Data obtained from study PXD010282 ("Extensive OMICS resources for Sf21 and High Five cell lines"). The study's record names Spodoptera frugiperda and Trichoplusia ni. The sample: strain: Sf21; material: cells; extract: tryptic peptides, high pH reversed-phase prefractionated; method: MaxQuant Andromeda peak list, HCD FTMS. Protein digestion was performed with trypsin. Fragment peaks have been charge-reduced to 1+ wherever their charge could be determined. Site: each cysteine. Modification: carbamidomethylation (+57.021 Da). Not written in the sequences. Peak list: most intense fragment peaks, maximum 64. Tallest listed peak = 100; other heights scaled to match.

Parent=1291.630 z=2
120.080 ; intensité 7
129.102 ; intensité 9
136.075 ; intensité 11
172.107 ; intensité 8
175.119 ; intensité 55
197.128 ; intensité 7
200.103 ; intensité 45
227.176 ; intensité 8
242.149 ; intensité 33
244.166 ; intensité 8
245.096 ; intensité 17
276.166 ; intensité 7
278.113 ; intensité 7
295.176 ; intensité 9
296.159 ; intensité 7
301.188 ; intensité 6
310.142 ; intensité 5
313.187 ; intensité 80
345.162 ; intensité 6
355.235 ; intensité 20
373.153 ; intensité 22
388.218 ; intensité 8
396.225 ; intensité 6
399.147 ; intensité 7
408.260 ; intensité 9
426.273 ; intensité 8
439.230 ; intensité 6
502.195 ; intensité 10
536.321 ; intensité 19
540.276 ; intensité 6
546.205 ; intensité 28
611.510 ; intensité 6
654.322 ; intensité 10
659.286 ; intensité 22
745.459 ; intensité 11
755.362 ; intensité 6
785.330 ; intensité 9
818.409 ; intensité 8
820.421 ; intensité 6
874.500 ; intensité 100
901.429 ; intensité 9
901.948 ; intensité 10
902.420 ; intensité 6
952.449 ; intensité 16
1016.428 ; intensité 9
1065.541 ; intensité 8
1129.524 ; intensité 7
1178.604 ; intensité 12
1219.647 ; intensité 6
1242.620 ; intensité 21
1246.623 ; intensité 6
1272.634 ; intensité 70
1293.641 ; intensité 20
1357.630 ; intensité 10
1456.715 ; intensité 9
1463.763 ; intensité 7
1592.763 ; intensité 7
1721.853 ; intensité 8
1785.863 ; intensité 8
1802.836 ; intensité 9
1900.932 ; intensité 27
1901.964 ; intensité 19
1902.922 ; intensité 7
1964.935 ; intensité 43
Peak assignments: 175.119 y1, 276.166 y2, 439.230 y3, 540.276 y4, 654.322 y5, 755.362 y6, 902.420 y7, 1016.428 y8, 1129.524 y9, 1242.620 y10, 1357.630 y11, 1456.715 y12, 200.103 b2, 313.187 b3, 426.273 b4, 952.449 y8-CH4SO, 1293.641 y11-CH4SO, 1964.935 y17-CH4SO, 295.176 b3-H2O, 296.159 b3-NH3, 408.260 b4-H2O, 536.321 b5-H2O, 172.107 a2, 355.235 int. LLQ, 373.153 int. QPM(+15.99), 502.195 int. PM(+15.99)QE, 136.075 immonium Y
Call: QALLQPM(+15.99)QEAVDLLNM(+15.99)TNTYTR
Assignment confidence: very high, 99%
Other candidates: none close
Formula: C109H180N30O38S2 | Monoisotopic mass: 2581.2516 Da | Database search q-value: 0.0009 | Observed mass: 2581.245 Da | Order not fixed by the main ion series: Q1-A2, Q5-A10